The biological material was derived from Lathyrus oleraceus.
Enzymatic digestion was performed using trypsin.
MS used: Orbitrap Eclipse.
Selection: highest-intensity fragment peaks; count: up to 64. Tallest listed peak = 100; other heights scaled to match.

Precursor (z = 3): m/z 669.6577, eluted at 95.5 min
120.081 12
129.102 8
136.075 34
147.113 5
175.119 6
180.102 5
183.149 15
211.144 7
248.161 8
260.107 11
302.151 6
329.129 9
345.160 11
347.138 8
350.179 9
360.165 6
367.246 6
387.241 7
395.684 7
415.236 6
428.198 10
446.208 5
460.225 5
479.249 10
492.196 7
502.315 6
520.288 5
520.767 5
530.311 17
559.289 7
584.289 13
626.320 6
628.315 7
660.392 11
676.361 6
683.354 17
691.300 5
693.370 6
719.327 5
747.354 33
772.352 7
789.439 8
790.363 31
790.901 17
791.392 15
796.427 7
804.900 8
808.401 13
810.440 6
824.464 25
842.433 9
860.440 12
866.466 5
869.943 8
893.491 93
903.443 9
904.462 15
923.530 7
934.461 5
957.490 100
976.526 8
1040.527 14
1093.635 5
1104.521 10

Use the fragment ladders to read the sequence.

Converting the precursor at m/z 669.6577 (3+) to neutral mass gives 2005.951 Da.

y series | from C-terminus | start H2O + H+ (19.018):
y1 175.119: +156.101 = R
y? 584.289: +409.170 = an unassigned stretch
y? 747.354: +163.065 = Y
y? 860.440: +113.086 = L/I
y? 957.490: +97.050 = P
y? 1104.521: +147.031 = M(+15.99)
Taking the last y ion from MH+ leaves 902.44 = an unassigned stretch

b ions, from the N-terminus, starting at a proton (1.007):
b2 260.107: +259.100 = possibly C(+57.02) + V, or M + Q
b3 347.138: +87.031 = S
b4 446.208: +99.070 = V
b5 559.289: +113.081 = L/I
b6 719.327: +160.038 = C(+57.02)
b7 790.363: +71.036 = A
b8 903.443: +113.080 = L/I

Reading, N- to C-terminus: {259.100}SVLC(+57.02)ALM(+15.99)PLY{409.170}R (unresolved stretches are given as masses). Leu and Ile weigh the same, so both are written L.

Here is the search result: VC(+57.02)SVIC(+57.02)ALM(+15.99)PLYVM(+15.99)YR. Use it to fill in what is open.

259.100 Da is VC(+57.02), whose residues add up to 259.099.
409.170 Da is VM(+15.99)Y, whose residues add up to 409.167.
Total: 2005.950 Da calculated, 2005.951 Da from the precursor.

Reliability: firm
Interpreted peaks: imm Y (136.075) | y1 (175.119) | b2 (260.107) | b3-H2O (329.129) | internal IC(+57.02)A (345.160) | b3 (347.138) | b4-H2O (428.198) | b4 (446.208) | internal C(+57.02)SVI (460.225) | y7^2 (479.249) | internal C(+57.02)ALM(+15.99) (492.196) | y4-CH4SO (520.288) | b5 (559.289) | y4 (584.289) | y5-CH4SO (683.354) | b6 (719.327) | y5 (747.354) | b7-H2O (772.352) | b7 (790.363) | y6 (860.440) | y7-CH4SO (893.491) | b8 (903.443) | y7 (957.490) | y8-CH4SO (1040.527) | y8 (1104.521)